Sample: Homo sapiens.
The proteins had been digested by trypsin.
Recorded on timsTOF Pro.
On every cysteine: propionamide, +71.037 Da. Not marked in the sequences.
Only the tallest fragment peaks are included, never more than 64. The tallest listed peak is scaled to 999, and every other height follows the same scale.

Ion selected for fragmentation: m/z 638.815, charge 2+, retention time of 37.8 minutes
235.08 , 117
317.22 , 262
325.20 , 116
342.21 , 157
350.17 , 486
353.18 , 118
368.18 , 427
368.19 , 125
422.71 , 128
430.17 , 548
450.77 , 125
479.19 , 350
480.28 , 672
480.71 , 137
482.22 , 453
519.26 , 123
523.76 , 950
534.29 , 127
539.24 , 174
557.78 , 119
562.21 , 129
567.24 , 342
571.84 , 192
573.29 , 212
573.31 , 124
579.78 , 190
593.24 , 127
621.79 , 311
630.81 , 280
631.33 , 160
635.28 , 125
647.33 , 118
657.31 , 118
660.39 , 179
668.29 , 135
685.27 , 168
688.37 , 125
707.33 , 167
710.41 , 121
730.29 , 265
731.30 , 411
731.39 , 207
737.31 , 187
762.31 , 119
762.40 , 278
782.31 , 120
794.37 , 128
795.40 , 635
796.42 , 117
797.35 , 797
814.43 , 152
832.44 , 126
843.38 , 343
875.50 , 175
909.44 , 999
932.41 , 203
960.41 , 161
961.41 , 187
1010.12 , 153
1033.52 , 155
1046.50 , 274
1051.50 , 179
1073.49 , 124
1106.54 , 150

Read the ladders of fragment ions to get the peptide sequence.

Precursor at m/z 638.815 and 2+, hence neutral mass 1275.615 Da.

The y ladder begins at 19.018 (water plus a proton) and is read from the C-terminus:
y 317.22: +298.20 = residues not identified by this step
y 480.28: +163.06 = Y
y 795.40: +315.12 = tentatively E + W, order unknown
y 909.44: +114.04 = N
y 1046.50: +137.06 = H
Subtracting the last y ion from MH+: 230.12 = tentatively M + V, order unknown

b series, N-terminal end first, starting from the mass of a proton (1.007):
b 368.18: +367.17 = residues not identified by this step
b 482.22: +114.04 = N
b 668.29: +186.07 = W
b 797.35: +129.06 = E
b 960.41: +163.06 = Y
b 1073.49: +113.08 = L/I
(MH+ - H2O) less the final b ion: 185.12 = tentatively G + K, order unknown

Result: [230.12]HNWEYL[185.12], incomplete where a mass is shown. L stands for leucine or isoleucine, which have the same mass.

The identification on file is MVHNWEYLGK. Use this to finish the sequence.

- MV: calculated 230.109, observed 230.12
- GK: calculated 185.116, observed 185.12
The peptide's calculated mass is 1275.607 Da.

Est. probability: 99%
Fragment annotation: 317.22 is y3, 350.17 is b3-H2O, 368.18 is b3, 430.17 is internal NWE, 479.19 is internal WEY, 480.28 is y4, 480.71 is b7++, 482.22 is b4, 523.76 is y8++, 573.29 is y9++, 668.29 is b5, 795.40 is y6, 797.35 is b6, 909.44 is y7, 932.41 is a7, 960.41 is b7, 961.41 is b7 iso1, 1046.50 is y8, 1073.49 is b8